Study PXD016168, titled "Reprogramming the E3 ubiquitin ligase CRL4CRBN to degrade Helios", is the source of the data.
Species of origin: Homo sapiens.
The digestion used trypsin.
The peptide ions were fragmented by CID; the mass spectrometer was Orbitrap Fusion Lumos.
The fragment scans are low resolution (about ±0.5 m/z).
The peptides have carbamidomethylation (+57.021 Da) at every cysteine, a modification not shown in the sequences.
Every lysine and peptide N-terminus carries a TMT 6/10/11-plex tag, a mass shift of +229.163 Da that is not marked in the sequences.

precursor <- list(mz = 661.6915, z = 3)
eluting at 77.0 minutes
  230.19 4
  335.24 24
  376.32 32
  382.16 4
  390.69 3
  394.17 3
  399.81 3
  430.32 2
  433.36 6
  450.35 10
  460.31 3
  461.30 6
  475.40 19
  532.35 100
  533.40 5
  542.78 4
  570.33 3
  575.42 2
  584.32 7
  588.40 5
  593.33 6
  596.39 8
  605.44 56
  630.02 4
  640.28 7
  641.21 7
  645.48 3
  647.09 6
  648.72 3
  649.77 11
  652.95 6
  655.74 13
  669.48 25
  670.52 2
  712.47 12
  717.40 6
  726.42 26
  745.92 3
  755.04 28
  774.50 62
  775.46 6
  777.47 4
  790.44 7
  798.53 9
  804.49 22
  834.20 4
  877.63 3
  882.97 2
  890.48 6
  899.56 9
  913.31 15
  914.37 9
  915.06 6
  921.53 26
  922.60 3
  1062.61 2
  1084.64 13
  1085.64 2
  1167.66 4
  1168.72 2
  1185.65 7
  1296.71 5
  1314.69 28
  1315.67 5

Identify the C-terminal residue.
Lysine, written K.

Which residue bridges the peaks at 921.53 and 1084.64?
The separation is 163.11, consistent with tyrosine (Y) at residue mass 163.06.

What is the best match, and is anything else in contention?
SLGTADFYTEHGVK (0.99)

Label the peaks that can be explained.
335.24 y4 2+
376.32 y1
399.81 y5 2+
430.32 b2
450.35 y6 2+
461.30 b7 2+
475.40 y2
532.35 y3
533.40 y3 M+1
542.78 b8 2+
570.33 b4-H2O
584.32 b9-H2O 2+
588.40 b4
593.33 b9 2+
596.39 y8-H2O 2+
605.44 y8 2+
655.74 parent-H2O 3+
669.48 y4
670.52 y4 M+1
717.40 b11-H2O 2+
726.42 b11 2+
745.92 b12-H2O 2+
755.04 b12 2+
774.50 b6
775.46 b6 M+1
777.47 y12 2+
798.53 y5
804.49 b13 2+
834.20 y13 2+
899.56 y6
921.53 b7
922.60 b7 M+1
1062.61 y7
1084.64 b8
1085.64 b8 M+1
1167.66 b9-H2O
1168.72 b9-H2O M+1
1185.65 b9
1296.71 b10-H2O
1314.69 b10
1315.67 b10 M+1

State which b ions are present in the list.
b2, b4, b6, b7, b8, b9, b10, b11, b12 and b13.

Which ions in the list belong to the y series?
y1, y2, y3, y4, y5, y6, y7, y8, y12 and y13.

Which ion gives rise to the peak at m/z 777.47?
m/z 777.47 is y12 2+: the last 12 residues (GTADFYTEHGVK), charge 2+.